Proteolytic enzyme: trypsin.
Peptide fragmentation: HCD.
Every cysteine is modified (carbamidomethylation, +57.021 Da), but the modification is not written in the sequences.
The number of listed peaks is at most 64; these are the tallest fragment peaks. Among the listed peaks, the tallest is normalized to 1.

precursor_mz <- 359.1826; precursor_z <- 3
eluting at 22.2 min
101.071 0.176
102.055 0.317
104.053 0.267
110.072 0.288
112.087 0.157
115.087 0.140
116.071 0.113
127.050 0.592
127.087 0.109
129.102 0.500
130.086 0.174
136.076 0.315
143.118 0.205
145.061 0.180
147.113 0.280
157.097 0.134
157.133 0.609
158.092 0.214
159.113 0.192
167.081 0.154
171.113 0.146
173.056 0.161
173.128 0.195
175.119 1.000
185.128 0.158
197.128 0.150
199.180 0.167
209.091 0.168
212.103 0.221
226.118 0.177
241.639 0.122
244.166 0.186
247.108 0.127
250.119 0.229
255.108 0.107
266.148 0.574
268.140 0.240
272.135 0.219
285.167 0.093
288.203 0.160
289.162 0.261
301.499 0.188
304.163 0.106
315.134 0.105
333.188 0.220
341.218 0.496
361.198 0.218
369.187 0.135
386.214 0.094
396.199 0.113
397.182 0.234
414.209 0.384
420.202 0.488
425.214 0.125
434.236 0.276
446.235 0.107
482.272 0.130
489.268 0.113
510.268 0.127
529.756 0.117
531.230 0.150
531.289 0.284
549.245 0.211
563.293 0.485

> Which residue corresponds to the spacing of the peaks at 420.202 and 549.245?
gap=129.043; residue=glutamate (E); residue mass=129.043

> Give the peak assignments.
[(175.119, "y1"), (289.162, "y2"), (420.202, "y3"), (549.245, "y4"), (285.167, "b2"), (414.209, "b3"), (158.092, "y1-NH3"), (272.135, "y2-NH3"), (531.230, "y4-H2O"), (268.140, "b2-NH3"), (396.199, "b3-H2O"), (397.182, "b3-NH3"), (510.268, "b4-NH3"), (101.071, "a1"), (386.214, "a3"), (102.055, "immonium E"), (104.053, "immonium M"), (112.087, "immonium R-NH3")]

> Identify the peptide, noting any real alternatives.
QREIEMNR (very strong)

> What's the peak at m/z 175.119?
m/z 175.119 corresponds to y1, i.e. the last residue (R), charge 1+.

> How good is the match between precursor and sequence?
Taking 359.1820 as the calculated m/z, the error equals +1.8 ppm.

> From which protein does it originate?
Unconventional myosin-VI (MYO6, Q9UM54), residues 1168 to 1175.

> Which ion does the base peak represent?
Assignment for m/z 175.119: y1, i.e. the last residue (R), charge 1+.